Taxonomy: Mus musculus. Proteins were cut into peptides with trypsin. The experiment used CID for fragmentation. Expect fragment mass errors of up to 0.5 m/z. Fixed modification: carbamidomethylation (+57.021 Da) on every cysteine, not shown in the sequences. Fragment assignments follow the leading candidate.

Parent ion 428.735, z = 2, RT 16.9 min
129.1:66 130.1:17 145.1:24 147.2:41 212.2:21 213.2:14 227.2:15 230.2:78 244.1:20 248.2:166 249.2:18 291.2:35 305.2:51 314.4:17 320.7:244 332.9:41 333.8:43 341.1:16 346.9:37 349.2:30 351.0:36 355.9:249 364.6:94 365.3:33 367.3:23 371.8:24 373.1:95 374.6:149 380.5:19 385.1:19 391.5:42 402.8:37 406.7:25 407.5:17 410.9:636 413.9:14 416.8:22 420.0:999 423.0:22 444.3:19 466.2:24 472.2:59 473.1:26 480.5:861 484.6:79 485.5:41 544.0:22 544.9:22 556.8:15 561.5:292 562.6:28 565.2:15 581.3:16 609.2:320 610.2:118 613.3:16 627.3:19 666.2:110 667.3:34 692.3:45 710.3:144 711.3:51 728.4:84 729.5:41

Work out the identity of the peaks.
y1-H2O = 129.1, y1 = 147.2, y2-H2O = 230.2, y2 = 248.2, b6++ = 355.9, b3 = 373.1, parent-H2O++ = 420.0, y4-H2O = 466.2, b4 = 472.2, b4 isotope = 473.1, b5 = 609.2, b5 isotope = 610.2, b6-H2O = 692.3, b6 = 710.3, b6 isotope = 711.3

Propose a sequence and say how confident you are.
SREVHTK
Probability correct: 0.95

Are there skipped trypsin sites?
Missed cleavage count: 1; located after R2.

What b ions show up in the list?
b3, b4, b5 and b6.

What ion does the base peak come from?
The signal at m/z 420.0 corresponds to parent-H2O++, namely the whole peptide after loss of water.

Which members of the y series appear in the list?
y1 and y2.